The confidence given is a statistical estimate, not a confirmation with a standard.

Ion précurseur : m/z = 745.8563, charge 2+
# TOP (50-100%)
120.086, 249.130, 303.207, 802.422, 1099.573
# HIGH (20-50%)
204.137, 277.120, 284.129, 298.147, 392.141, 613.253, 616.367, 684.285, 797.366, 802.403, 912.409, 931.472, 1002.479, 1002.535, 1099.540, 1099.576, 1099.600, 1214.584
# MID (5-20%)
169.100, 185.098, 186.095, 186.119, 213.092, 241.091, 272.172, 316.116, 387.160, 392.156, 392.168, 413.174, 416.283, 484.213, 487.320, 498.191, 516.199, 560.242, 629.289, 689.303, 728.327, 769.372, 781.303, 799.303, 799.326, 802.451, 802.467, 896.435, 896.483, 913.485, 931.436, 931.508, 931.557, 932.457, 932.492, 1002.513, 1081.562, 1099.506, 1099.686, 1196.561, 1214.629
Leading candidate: FEDPAEGEEALVGK, 99%
PTMs: none; Molecular formula: C65H99N15O25; Calculated mass: 1489.6937 Da; Mass error: +2.9 ppm; Explained intensity: 48%; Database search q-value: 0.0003; Order not shown by the fragments: F1-E2, G7-E8, G13-K14
Fragment assignments: {"a2": 249.130, "y11": 1099.573, "y3": 303.207, "y8": 802.422, "b2": 277.120, "y12": 1214.584, "y2": 204.137, "y9": 931.472, "internal-DPA": 284.129, "internal-PAEGEE": 613.253, "b3": 392.141, "y6": 616.367, "b5": 560.242, "b6": 689.303, "internal-EDPA": 413.174, "y4": 416.283, "internal-PA": 169.100, "y5": 487.320, "y12-H2O": 1196.561, "y10": 1002.513, "y11-H2O": 1081.562, "internal-DP": 213.092, "y9-H2O": 913.485, "internal-EGE": 316.116}

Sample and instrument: The study's record names Arabidopsis thaliana and Zea mays. The study compares the proteomes of ER and Golgi membranes isolated by flotation centrifugation from etiolated maize coleoptiles and young Arabidopsis leaves, focusing on cell wall synthesis enzymes. Maize Golgi membranes were further separated by free-flow electrophoresis into fractions to examine how the proteins are distributed across them. Cleavage enzyme: trypsin. Measurements were performed with TripleTOF 5600 as the instrument.